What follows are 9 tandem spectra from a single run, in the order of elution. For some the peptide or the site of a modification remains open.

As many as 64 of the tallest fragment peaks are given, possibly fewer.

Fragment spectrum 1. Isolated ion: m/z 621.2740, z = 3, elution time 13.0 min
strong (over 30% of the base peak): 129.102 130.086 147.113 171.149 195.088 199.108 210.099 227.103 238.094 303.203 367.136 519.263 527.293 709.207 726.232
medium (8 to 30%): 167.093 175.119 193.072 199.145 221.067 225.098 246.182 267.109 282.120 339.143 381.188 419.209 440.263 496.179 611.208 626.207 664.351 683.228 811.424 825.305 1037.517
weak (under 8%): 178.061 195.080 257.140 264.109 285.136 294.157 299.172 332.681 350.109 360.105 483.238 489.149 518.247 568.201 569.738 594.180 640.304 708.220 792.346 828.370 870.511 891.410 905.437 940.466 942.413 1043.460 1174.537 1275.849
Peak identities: y1 = 147.11, y2 = 246.18, y3 = 303.20, y4 = 440.26, y5 = 527.29, y6 = 664.35, y6^2 = 332.68, y7 = 811.42, y8 = 940.47, y9 = 1037.52, y9^2 = 519.26, b2 = 238.09, b3 = 367.14, b4 = 496.18, b5 = 611.21, b6 = 726.23, b7 = 825.31, y1-H2O = 129.10, y1-NH3 = 130.09, b6-H2O = 708.22, a2 = 210.10, a3 = 339.14, int(HG-CO) = 167.09, int(HG) = 195.09, int(PE-CO) = 199.11, int(HS) = 225.10, int(PE) = 227.10, int(FH-CO) = 257.14, int(SHG-H2O) = 264.11, int(HE) = 267.11, int(SHG) = 282.12, int(FH) = 285.14, int(HGV) = 294.16, int(EDD) = 360.11, int(SHGV) = 381.19, int(EEDD) = 489.15
Likeliest peptide: (+43.01)-GHEEDDVPEFHSHGVK
Match confidence: good, 90%
Other candidates: none
Formula: C79H112N24O29
Calculated mass: 1860.8027 Da
Share of listed intensity explained: 77%
Precursor neutral mass: 1860.800 Da

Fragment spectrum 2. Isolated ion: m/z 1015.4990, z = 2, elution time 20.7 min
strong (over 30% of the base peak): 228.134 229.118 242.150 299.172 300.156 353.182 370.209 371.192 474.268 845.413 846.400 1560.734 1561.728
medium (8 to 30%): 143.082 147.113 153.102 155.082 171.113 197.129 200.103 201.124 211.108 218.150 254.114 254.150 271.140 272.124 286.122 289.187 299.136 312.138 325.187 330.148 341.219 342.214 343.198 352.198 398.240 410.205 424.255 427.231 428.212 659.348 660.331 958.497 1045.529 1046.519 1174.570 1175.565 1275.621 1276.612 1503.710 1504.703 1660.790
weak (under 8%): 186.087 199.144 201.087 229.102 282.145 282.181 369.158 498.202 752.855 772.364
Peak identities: none made
Likeliest peptide: no peptide assigned
Precursor neutral mass: 2028.983 Da

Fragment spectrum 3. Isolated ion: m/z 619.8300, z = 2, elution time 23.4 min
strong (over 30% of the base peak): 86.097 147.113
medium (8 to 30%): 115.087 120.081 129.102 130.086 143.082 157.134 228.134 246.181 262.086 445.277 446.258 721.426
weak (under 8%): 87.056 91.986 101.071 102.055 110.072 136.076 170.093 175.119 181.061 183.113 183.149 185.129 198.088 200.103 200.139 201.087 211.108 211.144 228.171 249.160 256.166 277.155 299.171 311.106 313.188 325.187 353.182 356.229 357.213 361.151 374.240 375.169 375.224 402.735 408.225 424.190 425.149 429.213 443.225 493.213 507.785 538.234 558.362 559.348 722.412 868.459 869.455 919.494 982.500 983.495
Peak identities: y1 = 147.11, y2 = 246.18, y3 = 374.24, y4 = 445.28, y5 = 558.36, y6 = 721.43, y7 = 868.46, y8 = 983.50, b2 = 143.08, b3 = 256.17, y1-H2O = 129.10, y1-NH3 = 130.09, y3-H2O = 356.23, y3-NH3 = 357.21, y8-CH4SO = 919.49, b4-H2O = 353.18, a2 = 115.09, a3 = 228.17, int(AL-CO) = 157.13, int(AL) = 185.13, int(AQ) = 200.10, int(QV-CO) = 200.14, int(QV) = 228.13, int(YI-CO) = 249.16, int(YI) = 277.16, int(AQV) = 299.17, int(M(+15.99)Y) = 311.11, int(IAQ) = 313.19, int(M(+15.99)YI) = 424.19, imm(L/I) = 86.10, imm(Q) = 101.07, imm(Y) = 136.08
Likeliest peptide: AALN(+0.98)M(+15.99)YIAQVK
Match confidence: fair, 70%
Other candidates: AALNM(+15.99)YIAQVK selected as M+1 [speculative, 30%]
Precursor neutral mass: 1237.645 Da

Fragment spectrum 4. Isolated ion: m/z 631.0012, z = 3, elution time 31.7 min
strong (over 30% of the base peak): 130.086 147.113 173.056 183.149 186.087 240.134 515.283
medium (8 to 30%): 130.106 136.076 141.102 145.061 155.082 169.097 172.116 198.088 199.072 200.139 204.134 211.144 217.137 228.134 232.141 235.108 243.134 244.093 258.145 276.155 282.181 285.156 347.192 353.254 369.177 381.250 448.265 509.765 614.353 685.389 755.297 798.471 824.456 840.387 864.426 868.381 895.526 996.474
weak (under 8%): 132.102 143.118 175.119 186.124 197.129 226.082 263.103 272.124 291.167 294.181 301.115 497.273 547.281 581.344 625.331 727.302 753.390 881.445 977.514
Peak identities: y1 = 147.11, y2 = 276.16, y3 = 347.19, y5 = 515.28, y5^2 = 258.15, y6 = 614.35, y7 = 685.39, y8 = 798.47, y9 = 895.53, y9^2 = 448.27, y16^2 = 824.46, b2 = 173.06, b3 = 244.09, b4 = 301.12, b8 = 755.30, b9 = 868.38, b10 = 996.47, y1-NH3 = 130.09, y5-H2O = 497.27, b3-H2O = 226.08, b18-NH3^2 = 864.43, a2 = 145.06, a8 = 727.30, a9 = 840.39, prec-NH3^3 = 625.33, int(PA-CO) = 141.10, int(PA) = 169.10, int(PL-CO) = 183.15, int(GAG) = 186.09, int(VP) = 197.13, int(PL) = 211.14, int(PAA) = 240.13, int(AAE) = 272.12, int(PLA) = 282.18, int(PAAE) = 369.18, int(PLAV) = 381.25
Likeliest peptide: DGAGDVAFIKPLAVPAAEK plus a sodium ion in place of a proton (+21.982 Da), site not determined
Match confidence: good, 90%
Other candidates: none
Precursor neutral mass: 1889.982 Da

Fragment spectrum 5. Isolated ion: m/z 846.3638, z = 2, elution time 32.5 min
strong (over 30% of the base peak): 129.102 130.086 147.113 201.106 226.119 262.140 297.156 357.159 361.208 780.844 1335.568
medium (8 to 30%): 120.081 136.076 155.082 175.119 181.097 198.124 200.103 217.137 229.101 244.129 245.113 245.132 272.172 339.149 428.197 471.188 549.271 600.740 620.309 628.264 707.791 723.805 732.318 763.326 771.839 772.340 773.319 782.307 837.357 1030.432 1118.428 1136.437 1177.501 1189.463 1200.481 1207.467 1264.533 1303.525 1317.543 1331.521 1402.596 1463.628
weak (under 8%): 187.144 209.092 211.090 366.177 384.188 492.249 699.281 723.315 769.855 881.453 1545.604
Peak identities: y1 = 147.11, y2 = 262.14, y3 = 361.21, y4 = 492.25, y5 = 549.27, y6 = 620.31, y9 = 1030.43, y10 = 1177.50, y11 = 1264.53, y12 = 1335.57, y13 = 1463.63, y13^2 = 732.32, y14^2 = 780.84, b2 = 229.10, b3 = 357.16, b4 = 428.20, b11 = 1200.48, b12 = 1331.52, b14 = 1545.60, y1-H2O = 129.10, y1-NH3 = 130.09, y2-H2O = 244.13, y2-NH3 = 245.11, y13-H2O^2 = 723.32, y13-NH3^2 = 723.81, y14-H2O^2 = 771.84, b2-H2O = 211.09, b3-H2O = 339.15, b7-H2O = 772.34, a2 = 201.11, a12 = 1303.53, prec-H2O^2 = 837.36, int(PQ-CO) = 198.12, int(QA) = 200.10, int(PQ) = 226.12, int(PQA) = 297.16, int(PQAS) = 384.19, imm(F) = 120.08
Likeliest peptide: MPQASFQEMAGMVDK + a sodium ion in place of a proton (+21.982 Da) (site open)
Match confidence: good, 90%
Other candidates: none
Precursor neutral mass: 1690.713 Da

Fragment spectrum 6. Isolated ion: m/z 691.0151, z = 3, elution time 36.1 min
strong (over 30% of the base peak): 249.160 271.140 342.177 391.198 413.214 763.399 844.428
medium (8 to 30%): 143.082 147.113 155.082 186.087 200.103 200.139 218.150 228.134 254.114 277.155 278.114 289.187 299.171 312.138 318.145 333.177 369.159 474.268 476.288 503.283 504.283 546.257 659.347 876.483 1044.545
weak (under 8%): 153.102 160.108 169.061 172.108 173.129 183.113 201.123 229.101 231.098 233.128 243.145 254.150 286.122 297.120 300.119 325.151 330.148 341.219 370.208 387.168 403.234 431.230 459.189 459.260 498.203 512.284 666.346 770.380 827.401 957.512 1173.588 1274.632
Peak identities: y1 = 147.11, y2 = 218.15, y3 = 289.19, y5 = 474.27, y7 = 659.35, y9 = 844.43, y10 = 957.51, y11 = 1044.55, y12 = 1173.59, y13 = 1274.63, b1 = 143.08, b2 = 271.14, b3 = 342.18, b4 = 413.21, b5 = 512.28, y2-H2O = 200.14, y2-NH3 = 201.12, y8-NH3 = 770.38, y9-NH3 = 827.40, b2-NH3 = 254.11, b3-NH3 = 325.15, a2 = 243.15, int(GP) = 155.08, int(QA-CO) = 172.11, int(GQ) = 186.09, int(QA) = 200.10, int(AVG) = 228.13, int(PM) = 229.10, int(TE) = 231.10, int(VGP) = 254.15, int(GPM) = 286.12, int(LGQ) = 299.17, int(PMT-H2O) = 312.14, int(PMT) = 330.15, int(QAAV) = 370.21, int(GPMT) = 387.17, int(PMTE) = 459.19
Likeliest peptide: (+43.01)-VQAAVGPMTESLGQGQGQAAK
Match confidence: good, 90%
Other candidates: none
Formula: C85H143N27O31S
Calculated mass: 2070.0164 Da
Share of listed intensity explained: 67%
Precursor neutral mass: 2070.023 Da

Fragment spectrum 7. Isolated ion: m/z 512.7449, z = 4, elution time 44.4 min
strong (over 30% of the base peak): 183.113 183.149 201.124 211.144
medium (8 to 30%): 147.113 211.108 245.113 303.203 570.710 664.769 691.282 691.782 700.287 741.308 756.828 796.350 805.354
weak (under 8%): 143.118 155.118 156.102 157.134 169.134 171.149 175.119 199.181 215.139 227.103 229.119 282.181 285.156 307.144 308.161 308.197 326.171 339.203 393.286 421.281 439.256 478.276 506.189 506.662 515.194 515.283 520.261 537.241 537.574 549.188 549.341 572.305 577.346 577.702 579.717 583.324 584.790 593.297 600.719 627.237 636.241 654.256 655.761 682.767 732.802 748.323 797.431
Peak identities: y1 = 147.11, y3 = 303.20, y5 = 515.28, y6 = 572.31, y11^2 = 579.72, y13^2 = 664.77, y14^2 = 700.29, y15^2 = 756.83, y16^2 = 805.35, b2 = 229.12, b3 = 326.17, b4 = 439.26, y11-H2O^2 = 570.71, y13-H2O^2 = 655.76, y14-H2O^2 = 691.28, y15-NH3^2 = 748.32, y16-H2O^2 = 796.35, b2-H2O = 211.11, b3-H2O = 308.16, a2 = 201.12, int(PIA) = 282.18, int(PLP) = 308.20, int(PIAG) = 339.20, int(PLPI) = 421.28, int(PLPIAG) = 549.34, y14-H2O^2+i = 691.78
Likeliest peptide: EVPLPIAGIEAGMC(+57.02)GPDGVK, carrying a calcium ion in place of two protons (+37.947 Da) at an undetermined site
Match confidence: good, 90%
Other candidates: none
Precursor neutral mass: 2046.950 Da

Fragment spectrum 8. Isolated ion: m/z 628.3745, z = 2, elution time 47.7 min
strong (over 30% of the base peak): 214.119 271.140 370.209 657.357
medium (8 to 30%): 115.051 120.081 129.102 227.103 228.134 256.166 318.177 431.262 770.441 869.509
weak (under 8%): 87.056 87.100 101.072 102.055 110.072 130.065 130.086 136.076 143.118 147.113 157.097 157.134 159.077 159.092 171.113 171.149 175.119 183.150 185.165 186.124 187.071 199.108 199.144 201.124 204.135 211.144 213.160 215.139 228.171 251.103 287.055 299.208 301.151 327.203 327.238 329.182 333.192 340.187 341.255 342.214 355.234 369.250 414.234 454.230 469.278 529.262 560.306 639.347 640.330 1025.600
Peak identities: y1 = 147.11, y2 = 204.14, y3 = 318.18, y4 = 431.26, y5 = 560.31, y6 = 657.36, y6^2 = 329.18, y7 = 770.44, y8 = 869.51, b2 = 171.11, y1-H2O = 129.10, y1-NH3 = 130.09, y2-H2O = 186.12, y3-NH3 = 301.15, y4-NH3 = 414.23, y6-H2O = 639.35, y6-NH3 = 640.33, a2 = 143.12, int(IPE) = 340.19, int(KVI) = 341.26, int(PELN) = 454.23, imm(N) = 87.06, imm(E) = 102.06
Likeliest peptide: AVSKVIPELNGK selected as M+1
Match confidence: good, 90%
Other candidates: none
Formula: C56H99N15O17
Calculated mass: 1253.7343 Da
Share of listed intensity explained: 34%
Precursor neutral mass: 1254.734 Da (M+1 peak)

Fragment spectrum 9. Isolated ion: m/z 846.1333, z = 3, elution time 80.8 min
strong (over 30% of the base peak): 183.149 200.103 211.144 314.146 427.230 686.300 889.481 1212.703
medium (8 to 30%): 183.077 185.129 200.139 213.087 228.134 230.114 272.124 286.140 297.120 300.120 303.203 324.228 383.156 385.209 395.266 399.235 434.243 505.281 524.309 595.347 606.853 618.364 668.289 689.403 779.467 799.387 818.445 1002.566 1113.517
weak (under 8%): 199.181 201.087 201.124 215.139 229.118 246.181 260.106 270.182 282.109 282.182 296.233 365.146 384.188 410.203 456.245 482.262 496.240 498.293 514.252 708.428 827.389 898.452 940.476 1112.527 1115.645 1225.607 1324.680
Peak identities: y2 = 246.18, y3 = 303.20, y4 = 434.24, y5 = 505.28, y6 = 618.36, y7 = 689.40, y8 = 818.45, y9 = 889.48, y10 = 1002.57, y11 = 1115.65, y12 = 1212.70, y12^2 = 606.85, b2 = 200.10, b3 = 314.15, b4 = 427.23, b8 = 827.39, b9 = 940.48, b11 = 1112.53, b12 = 1225.61, b13 = 1324.68, b2-NH3 = 183.08, b3-NH3 = 297.12, b4-NH3 = 410.20, a4 = 399.24, int(LP-CO) = 183.15, int(IA) = 185.13, int(NL-CO) = 200.14, int(AE) = 201.09, int(DL-CO) = 201.12, int(LP) = 211.14, int(PD) = 213.09, int(TL) = 215.14, int(NL) = 228.13, int(DL) = 229.12, int(AMG) = 260.11, int(AEA) = 272.12, int(PDS-H2O) = 282.11, int(LGD) = 286.14, int(PDS) = 300.12, int(PLI) = 324.23, int(GDLV) = 385.21, int(PLIA) = 395.27, int(PDSTL) = 514.25, int(PLIAE) = 524.31, int(PLIAEA) = 595.35
Likeliest peptide: AQNLPDSTLGDLVPLIAEALAMGVK
Match confidence: firm, 99%
Other candidates: none
Formula: C112H190N28O36S
Calculated mass: 2535.3618 Da
Share of listed intensity explained: 83%
Precursor neutral mass: 2535.378 Da
Termini: one end was not made by the enzyme

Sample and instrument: Cleaved with trypsin. Precursors were fragmented using HCD; instrument: Q Exactive.